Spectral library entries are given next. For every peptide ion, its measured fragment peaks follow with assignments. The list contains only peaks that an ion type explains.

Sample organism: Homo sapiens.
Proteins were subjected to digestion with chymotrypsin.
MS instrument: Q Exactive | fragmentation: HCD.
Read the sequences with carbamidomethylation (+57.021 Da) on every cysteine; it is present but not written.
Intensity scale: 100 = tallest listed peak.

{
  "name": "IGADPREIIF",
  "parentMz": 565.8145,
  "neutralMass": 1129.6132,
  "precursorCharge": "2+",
  "ions": {"120.081": [100, "F immonium"], "774.449": [94, "y6+"], "166.086": [81, "y1+"], "852.456": [45, "b8+"], "171.113": [29, "b2+"], "1017.528": [24, "y9+"], "965.542": [21, "b9+"], "739.367": [20, "b7+"], "609.374": [19, "internal PREII"], "824.460": [14, "a8+"], "496.288": [12, "internal PREI"], "242.150": [12, "b3+"], "244.092": [11, "internal GAD"], "279.170": [10, "y2+"], "143.118": [10, "a2+"], "756.443": [9, "y6-H2O+"]}
}
Confidence in the match: 99%